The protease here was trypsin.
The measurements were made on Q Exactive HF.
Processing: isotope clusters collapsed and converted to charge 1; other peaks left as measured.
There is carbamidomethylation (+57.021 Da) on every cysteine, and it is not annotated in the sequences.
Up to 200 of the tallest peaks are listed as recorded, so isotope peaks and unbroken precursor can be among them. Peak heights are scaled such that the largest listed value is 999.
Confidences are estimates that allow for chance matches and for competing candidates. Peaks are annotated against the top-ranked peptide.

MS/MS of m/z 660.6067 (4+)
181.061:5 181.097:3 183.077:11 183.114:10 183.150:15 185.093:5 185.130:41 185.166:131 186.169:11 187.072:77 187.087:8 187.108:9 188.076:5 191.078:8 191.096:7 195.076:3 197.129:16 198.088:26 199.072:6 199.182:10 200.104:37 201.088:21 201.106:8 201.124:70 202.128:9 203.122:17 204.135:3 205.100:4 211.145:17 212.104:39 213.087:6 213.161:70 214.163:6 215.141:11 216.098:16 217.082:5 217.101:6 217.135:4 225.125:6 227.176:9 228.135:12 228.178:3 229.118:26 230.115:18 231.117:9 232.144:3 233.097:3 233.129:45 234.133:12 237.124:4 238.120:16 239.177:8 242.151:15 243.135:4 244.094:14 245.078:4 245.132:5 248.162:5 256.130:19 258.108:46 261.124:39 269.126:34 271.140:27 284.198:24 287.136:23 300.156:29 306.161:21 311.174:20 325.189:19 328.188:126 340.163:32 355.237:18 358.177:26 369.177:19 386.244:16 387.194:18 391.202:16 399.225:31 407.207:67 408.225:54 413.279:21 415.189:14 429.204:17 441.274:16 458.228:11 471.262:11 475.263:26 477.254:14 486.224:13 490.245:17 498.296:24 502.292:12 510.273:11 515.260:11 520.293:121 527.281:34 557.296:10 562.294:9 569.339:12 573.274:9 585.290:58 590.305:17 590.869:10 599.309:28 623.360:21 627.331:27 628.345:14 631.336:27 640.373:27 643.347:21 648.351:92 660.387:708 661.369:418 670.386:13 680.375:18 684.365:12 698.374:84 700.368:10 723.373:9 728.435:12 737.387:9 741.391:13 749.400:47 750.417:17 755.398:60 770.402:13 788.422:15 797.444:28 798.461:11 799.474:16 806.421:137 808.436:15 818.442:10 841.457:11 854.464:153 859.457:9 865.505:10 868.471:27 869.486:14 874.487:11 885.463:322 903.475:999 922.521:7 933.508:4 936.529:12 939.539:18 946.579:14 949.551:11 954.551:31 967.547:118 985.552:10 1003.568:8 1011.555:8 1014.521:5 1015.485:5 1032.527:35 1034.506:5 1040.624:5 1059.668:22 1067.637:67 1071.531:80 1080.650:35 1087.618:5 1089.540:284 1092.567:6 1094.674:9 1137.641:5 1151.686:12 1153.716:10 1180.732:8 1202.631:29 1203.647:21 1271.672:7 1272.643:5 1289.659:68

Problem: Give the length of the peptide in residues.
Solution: The peptide is 26 residues long.

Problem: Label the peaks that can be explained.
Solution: internal EA-H2O at 183.077, internal SI-H2O at 183.114, internal IA at 185.130, a2 at 185.166, a2 M+1 at 186.169, internal GE at 187.072, internal GE M+1 at 188.076, internal LT-H2O at 197.129, internal QS-H2O at 198.088, internal II-CO at 199.182, internal AQ at 200.104, internal EA at 201.088, internal AQ M+1 at 201.106, internal SI at 201.124, internal SI M+1 at 202.128, internal TM-CO at 205.100, internal TQ-H2O at 212.104, b2 at 213.161, b2 M+1 at 214.163, internal LT at 215.141, internal QS at 216.098, internal QS M+1 at 217.101, internal II at 227.176, internal AVG at 228.135, internal II M+1 at 228.178, internal DI at 229.118, internal TQ at 230.115, internal TM at 233.097, internal PGT-H2O at 238.120, internal QL at 242.151, internal PGT at 256.130, internal GEA at 258.108, internal AQS-H2O at 269.126, internal AAQ at 271.140, internal GII at 284.198, internal AQS at 287.136, internal IGE at 300.156, y2 at 306.161, b3 at 328.188, internal GIIA at 355.237, y3 at 407.207, a4 at 413.279, b4 at 441.274, b5 at 498.296, y4 at 520.293, b6 at 627.331, y5 at 648.351, b7 at 698.374, y6 at 749.400, b8 at 797.444, y7 at 806.421, b9 at 854.464, y8-H2O at 885.463, y8 at 903.475, b10 at 967.547, y9-NH3 at 1015.485, y9 at 1032.527, y10-H2O at 1071.531, y10 at 1089.540, y11 at 1202.631, y12 at 1289.659

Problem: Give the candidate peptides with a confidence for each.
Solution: LVDIGEAVGIIAAQSIGEPGTQLTMR
Conf.: high, 99%

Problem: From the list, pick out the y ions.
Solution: y2, y3, y4, y5, y6, y7, y8, y9, y10, y11 and y12.

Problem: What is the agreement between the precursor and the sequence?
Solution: From the calculated m/z, 660.6073, an error of -0.9 ppm follows.